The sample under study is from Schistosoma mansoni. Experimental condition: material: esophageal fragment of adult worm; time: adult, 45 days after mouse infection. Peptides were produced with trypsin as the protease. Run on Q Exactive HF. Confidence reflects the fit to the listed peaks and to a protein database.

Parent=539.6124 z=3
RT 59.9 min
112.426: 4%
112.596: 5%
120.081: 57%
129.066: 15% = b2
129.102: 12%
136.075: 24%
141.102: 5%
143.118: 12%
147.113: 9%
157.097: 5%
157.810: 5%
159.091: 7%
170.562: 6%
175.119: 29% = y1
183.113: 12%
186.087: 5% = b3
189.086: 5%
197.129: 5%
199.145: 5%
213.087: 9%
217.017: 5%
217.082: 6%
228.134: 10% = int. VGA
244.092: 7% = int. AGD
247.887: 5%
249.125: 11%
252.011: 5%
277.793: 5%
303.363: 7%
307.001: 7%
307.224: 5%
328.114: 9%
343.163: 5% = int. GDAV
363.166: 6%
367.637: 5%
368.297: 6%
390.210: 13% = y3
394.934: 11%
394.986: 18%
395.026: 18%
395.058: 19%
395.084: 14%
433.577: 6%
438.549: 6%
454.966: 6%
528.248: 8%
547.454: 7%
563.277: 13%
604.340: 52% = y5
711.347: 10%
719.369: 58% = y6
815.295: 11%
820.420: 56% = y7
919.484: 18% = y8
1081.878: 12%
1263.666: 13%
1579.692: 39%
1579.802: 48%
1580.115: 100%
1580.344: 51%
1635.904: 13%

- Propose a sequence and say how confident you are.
  GAGDAVVGAVTDTLQSR
Certainty: confident

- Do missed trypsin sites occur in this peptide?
  It has none.

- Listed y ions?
  y1, y3, y5, y6, y7 and y8.

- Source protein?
  TROVE domain-containing protein (A0A5K4F375), residues 193 to 209; the same sequence is also encoded elsewhere (other genes: 2).